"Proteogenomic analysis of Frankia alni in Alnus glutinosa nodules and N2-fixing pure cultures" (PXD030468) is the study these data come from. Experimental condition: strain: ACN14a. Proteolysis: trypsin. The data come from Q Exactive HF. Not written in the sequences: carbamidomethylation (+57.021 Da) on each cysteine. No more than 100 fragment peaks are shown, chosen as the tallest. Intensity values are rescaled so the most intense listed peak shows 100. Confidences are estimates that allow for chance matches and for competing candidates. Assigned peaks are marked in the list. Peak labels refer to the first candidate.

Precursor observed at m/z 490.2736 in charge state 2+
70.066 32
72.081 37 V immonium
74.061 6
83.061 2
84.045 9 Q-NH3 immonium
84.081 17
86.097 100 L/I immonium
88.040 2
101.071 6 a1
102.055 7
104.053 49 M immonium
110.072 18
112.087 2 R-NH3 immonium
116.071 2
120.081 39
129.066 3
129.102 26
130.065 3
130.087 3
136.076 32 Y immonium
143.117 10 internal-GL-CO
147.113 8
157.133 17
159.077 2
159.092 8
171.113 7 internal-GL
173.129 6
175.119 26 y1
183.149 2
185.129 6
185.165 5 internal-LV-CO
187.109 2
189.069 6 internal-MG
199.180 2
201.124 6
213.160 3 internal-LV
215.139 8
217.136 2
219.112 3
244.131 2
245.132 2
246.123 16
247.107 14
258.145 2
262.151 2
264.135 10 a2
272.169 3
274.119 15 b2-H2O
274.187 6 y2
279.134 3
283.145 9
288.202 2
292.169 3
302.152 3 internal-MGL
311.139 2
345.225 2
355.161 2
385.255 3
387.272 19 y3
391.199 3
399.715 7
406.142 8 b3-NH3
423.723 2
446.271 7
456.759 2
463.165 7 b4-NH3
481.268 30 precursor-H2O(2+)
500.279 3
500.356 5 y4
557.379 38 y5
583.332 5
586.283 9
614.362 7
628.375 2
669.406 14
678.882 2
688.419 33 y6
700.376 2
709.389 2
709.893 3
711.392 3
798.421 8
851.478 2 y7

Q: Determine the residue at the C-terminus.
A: Residue: arginine (R).

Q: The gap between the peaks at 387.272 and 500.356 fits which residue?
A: Here the gap is 113.084, a match for leucine or isoleucine (L/I) with its residue mass of 113.084.

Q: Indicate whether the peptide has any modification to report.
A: No reportable modification.

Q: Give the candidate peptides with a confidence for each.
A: QYMGLLVR [0.99]